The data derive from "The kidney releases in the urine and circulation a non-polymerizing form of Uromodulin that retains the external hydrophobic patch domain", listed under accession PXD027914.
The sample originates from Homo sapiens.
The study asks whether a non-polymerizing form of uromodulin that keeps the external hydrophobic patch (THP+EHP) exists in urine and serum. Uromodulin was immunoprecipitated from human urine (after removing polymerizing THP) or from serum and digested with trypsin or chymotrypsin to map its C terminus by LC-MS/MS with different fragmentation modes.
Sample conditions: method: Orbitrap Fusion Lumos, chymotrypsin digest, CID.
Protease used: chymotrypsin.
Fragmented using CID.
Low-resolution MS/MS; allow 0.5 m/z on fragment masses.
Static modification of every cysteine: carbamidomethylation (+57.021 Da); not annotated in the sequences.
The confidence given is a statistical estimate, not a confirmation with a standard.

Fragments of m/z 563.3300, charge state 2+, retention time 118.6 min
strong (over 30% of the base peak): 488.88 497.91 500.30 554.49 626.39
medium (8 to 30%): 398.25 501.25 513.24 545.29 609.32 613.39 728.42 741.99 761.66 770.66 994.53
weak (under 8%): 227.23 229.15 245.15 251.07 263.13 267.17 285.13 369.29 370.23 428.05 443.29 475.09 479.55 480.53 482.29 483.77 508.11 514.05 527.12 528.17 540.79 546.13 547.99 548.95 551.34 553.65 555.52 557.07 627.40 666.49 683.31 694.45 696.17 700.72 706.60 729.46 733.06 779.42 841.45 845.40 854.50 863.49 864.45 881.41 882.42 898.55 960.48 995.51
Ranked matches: {"VANIDLGPTIL": "99%"}
Modified residues: none
Molecular formula: C51H88N12O16
Monoisotopic mass: 1124.6441 Da
Mass error: +1.2 ppm
Cleavages seen: 7 of 10
From protein: N-acetylglucosamine-6-sulfatase (GNS, P15586)
Residues whose order the peaks leave open: V1-N3, P8-T9
Fragment assignments: 245.15: y2, 443.29: y4, 500.30: y5, 613.39: y6, 728.42: y7, 841.45: y8, 285.13: b3, 398.25: b4, 513.24: b5, 626.39: b6, 683.31: b7, 881.41: b9, 994.53: b10, 227.23: y2-H2O, 482.29: y5-H2O, 267.17: b3-H2O, 609.32: b6-NH3, 863.49: b9-H2O, 864.45: b9-NH3, 370.23: a4, 554.49: parent-H2O^2, 501.25: y5 iso1, 514.05: b5 iso1, 627.40: b6 iso1, 729.46: y7 iso1, 882.42: b9 iso1, 995.51: b10 iso1